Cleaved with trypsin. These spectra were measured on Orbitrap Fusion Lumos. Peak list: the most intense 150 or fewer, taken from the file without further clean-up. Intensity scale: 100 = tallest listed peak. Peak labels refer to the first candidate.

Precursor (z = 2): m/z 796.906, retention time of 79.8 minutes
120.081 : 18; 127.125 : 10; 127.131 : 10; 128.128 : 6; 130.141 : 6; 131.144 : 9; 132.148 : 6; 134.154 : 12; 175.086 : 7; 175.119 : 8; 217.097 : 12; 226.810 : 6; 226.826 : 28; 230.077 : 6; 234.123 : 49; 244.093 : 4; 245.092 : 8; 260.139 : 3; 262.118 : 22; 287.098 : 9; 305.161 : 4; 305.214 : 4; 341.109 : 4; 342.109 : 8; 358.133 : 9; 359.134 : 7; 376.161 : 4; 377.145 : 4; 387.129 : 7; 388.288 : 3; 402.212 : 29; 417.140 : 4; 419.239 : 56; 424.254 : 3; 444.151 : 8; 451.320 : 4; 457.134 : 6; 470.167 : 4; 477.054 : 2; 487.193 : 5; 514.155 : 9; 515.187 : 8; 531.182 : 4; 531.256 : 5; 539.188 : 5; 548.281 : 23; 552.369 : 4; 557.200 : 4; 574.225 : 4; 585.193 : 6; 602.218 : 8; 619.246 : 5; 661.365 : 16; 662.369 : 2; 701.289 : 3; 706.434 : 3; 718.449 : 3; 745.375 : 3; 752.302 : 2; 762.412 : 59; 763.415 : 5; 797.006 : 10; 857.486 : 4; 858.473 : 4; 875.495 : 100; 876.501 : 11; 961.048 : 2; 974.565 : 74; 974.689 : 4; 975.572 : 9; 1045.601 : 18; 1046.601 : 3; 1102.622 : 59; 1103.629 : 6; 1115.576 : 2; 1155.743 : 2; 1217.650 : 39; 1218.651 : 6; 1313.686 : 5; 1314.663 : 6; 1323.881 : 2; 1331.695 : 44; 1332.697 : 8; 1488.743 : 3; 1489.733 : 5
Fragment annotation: {"175.119": "y1+", "419.239": "y3+", "548.281": "y4+", "661.365": "y5+", "762.412": "y6+", "875.495": "y7+", "974.565": "y8+", "1045.601": "y9+", "1102.622": "y10+", "1217.650": "y11+", "1331.695": "y12+", "262.118": "b2+", "376.161": "b3+", "619.246": "b6+", "305.161": "y2-NH3+", "402.212": "y3-NH3+", "531.256": "y4-NH3+", "857.486": "y7-H2O+", "858.473": "y7-NH3+", "1313.686": "y12-H2O+", "1314.663": "y12-NH3+", "245.092": "b2-NH3+", "531.182": "b5-NH3+", "602.218": "b6-NH3+", "701.289": "b7-NH3+", "234.123": "a2+", "230.077": "int ND", "244.093": "int DGA", "287.098": "int NDG", "358.133": "int NDGA", "377.145": "int FND", "120.081": "imm. F", "127.125": "reporter", "127.131": "reporter", "128.128": "reporter", "130.141": "reporter", "131.144": "reporter", "132.148": "reporter", "134.154": "reporter", "662.369": "y5+ 13C", "763.415": "y6+ 13C", "876.501": "y7+ 13C", "975.572": "y8+ 13C", "1046.601": "y9+ 13C", "1103.629": "y10+ 13C", "1218.651": "y11+ 13C", "1332.697": "y12+ 13C"}
Top candidate: NFNDGAVLTIEPFR
Match probability: 99%
Modifications: none | Formula: C72H109N19O22 | Monoisotopic mass: 1591.7995 Da | Intensity explained: 80% | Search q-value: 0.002 | Protein match: Succinate dehydrogenase subunit B (sdhB, Q6MRP9) | Species: Bdellovibrio bacteriovorus | Neutral mass: 1591.797 Da | Residues whose order the peaks leave open: N1-F2, P12-F13